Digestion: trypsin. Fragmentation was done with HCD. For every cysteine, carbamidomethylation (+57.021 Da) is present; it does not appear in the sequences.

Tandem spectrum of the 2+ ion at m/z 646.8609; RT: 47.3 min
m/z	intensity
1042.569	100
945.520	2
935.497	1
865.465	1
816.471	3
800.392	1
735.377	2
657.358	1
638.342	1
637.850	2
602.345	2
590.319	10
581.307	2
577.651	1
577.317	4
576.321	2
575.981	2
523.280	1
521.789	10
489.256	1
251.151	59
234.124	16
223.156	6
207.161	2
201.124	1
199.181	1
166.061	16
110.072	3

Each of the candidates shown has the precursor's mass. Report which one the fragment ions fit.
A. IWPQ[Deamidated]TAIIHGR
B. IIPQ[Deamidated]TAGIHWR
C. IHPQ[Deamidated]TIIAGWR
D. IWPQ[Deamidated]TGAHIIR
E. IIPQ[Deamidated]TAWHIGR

The answer is C. How many b and y ions does each candidate match? 1 for A, 1 for B, 8 for C, 1 for D and 1 for E.

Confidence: very strong, 99%
Labelled peaks: {"110.07": "immonium H", "223.16": "a2", "251.15": "b2", "489.26": "y4", "521.79": "y9++", "581.31": "y10-H2O++", "590.32": "y10++", "602.35": "y5", "637.85": "precursor-H2O++", "638.34": "precursor-NH3++", "816.47": "y7", "945.52": "y8", "1042.57": "y9"}